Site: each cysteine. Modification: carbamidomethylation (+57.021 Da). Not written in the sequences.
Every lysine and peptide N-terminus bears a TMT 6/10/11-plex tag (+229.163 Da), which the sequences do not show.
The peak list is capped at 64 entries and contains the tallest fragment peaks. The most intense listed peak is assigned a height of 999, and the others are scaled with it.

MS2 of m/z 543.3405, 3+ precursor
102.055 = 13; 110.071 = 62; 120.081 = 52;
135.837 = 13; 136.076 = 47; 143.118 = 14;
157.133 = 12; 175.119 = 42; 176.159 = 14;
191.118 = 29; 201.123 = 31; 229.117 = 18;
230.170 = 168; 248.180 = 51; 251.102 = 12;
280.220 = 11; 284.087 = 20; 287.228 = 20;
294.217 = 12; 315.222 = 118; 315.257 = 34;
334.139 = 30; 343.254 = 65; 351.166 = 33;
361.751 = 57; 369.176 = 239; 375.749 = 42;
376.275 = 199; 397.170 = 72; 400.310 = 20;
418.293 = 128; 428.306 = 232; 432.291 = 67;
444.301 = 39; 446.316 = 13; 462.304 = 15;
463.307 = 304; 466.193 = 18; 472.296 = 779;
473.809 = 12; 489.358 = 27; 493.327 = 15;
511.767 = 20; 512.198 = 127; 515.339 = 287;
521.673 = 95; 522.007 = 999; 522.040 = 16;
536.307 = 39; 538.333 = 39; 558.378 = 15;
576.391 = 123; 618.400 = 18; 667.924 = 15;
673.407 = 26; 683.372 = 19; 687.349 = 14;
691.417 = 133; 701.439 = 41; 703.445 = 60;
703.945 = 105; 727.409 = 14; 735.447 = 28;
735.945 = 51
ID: KYIM(ox)ELK
How sure: 0.90
Modifications: oxidation on M4
Molecular formula: C67[13C]12H133N12[15N]3O18S
Bonds covered: 6 of 6
Source protein: Beta sliding clamp (DQK91_03980, A0A6P1ZNG6)
Taxon: Oceanidesulfovibrio marinus
Residues whose order the peaks leave open: none
Peak identities: 376.275 -> y1, 489.358 -> y2, 618.400 -> y3, 294.217 -> b1^2, 375.749 -> b2^2, 432.291 -> b3^2, 701.439 -> y4-CH4SO, 522.007 -> prec-CH4SO^3, 102.055 -> imm. E, 136.076 -> imm. Y, 230.170 -> intact tag

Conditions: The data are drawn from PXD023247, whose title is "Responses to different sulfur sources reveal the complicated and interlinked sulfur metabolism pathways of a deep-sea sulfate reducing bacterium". This one is from Oceanidesulfovibrio marinus. The sample: run type: fraction series; strain: CS1; material: cells. Enzyme used for proteolysis: trypsin. Measured on Q Exactive Plus (HCD).